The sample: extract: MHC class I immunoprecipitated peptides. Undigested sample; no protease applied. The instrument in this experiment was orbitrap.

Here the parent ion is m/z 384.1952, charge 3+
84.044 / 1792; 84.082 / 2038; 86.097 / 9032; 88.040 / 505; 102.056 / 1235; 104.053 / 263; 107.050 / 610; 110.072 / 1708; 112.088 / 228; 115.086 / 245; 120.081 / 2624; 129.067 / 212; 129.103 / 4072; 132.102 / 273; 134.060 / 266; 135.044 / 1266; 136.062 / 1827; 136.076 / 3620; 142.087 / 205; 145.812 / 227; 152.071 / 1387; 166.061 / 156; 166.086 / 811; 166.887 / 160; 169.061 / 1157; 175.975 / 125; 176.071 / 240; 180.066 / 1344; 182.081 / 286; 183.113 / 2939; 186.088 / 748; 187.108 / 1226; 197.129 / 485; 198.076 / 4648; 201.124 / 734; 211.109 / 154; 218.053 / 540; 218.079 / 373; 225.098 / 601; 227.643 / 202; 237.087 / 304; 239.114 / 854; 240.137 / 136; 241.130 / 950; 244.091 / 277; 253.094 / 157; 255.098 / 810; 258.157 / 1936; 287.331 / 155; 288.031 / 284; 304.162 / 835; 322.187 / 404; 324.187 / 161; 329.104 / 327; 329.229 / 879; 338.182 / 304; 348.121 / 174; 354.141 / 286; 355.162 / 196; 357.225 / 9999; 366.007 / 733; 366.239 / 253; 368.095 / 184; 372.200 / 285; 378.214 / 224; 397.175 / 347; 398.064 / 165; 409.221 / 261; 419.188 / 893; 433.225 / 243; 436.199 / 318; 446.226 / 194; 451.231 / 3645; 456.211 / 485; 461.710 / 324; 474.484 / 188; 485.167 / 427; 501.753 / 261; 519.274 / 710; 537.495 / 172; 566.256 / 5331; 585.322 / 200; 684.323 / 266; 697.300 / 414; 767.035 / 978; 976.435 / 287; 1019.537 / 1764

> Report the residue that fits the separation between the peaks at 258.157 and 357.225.
Delta = 99.068; match: valine (V) (residue mass 99.068).

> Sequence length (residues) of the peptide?
The peptide is 9 residues long.

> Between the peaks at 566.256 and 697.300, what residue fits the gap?
With a residue mass of 131.040, methionine (M) matches the gap of 131.044.

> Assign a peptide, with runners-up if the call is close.
TRVPMDERF (99%)

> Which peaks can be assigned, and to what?
84.044  immonium E-H2O
88.040  immonium D
102.056  immonium E
104.053  immonium M
112.088  immonium R-NH3
120.081  immonium F
166.086  y1+
227.643  b4++
241.130  b2-NH3+
258.157  b2+
322.187  y2+
329.229  a3+
357.225  b3+
451.231  y3+
566.256  y4+
585.322  b5+
697.300  y5+